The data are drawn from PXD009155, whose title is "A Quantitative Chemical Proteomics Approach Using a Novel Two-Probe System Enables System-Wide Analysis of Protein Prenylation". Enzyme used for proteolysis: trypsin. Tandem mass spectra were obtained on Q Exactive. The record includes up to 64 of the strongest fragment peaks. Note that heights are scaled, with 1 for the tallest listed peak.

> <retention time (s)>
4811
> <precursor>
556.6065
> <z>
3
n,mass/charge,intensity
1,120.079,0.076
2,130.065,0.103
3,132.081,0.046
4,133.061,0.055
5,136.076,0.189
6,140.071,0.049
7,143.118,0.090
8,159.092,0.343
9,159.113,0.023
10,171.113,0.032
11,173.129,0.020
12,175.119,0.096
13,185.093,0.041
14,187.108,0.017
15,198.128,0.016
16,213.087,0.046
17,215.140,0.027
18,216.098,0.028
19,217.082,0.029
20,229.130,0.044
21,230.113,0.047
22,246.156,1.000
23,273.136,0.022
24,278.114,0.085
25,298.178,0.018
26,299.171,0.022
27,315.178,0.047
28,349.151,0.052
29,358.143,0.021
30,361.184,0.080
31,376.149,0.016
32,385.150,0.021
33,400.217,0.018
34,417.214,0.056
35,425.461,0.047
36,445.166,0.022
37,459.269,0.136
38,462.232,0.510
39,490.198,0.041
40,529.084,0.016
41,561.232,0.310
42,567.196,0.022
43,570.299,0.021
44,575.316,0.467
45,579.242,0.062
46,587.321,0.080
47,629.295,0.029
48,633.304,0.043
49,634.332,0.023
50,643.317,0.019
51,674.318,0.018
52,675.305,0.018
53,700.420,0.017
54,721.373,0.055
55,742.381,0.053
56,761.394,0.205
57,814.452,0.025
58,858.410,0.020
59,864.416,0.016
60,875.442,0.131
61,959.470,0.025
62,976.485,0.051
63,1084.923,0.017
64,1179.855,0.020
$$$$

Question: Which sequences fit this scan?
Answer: {"ETYNALTNWLTDAR": 0.99}

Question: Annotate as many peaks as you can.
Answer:
136.08  Imm-Y
159.09  Imm-W
175.12  y1+
213.09  b2-H2O+
215.14  LT internal
216.10  TN internal
217.08  TD internal
229.13  y2-NH3+
246.16  y2+
278.11  YN internal
299.17  NAL internal
349.15  YNA internal
361.18  y3+
376.15  b3-H2O+
400.22  NALT internal
462.23  y4+
490.20  b4-H2O+
561.23  b5-H2O+
575.32  y5+
579.24  b5+
674.32  b6-H2O+
675.31  b6-NH3+
761.39  y6+
858.41  y7-NH3+
875.44  y7+
976.49  y8+

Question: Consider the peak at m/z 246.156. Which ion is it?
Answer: m/z 246.156, ion y2+, the last 2 residues (AR), charge 1+.

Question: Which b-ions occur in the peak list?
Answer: b5.

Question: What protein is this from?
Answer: Ras-related protein Rab-4A (RAB4A, P20338, Homo sapiens), residues 99 to 112 (shared; other genes: 1).

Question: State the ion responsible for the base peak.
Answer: Ion: y2+. m/z: 246.156. Corresponds to the last 2 residues (AR), charge 1+.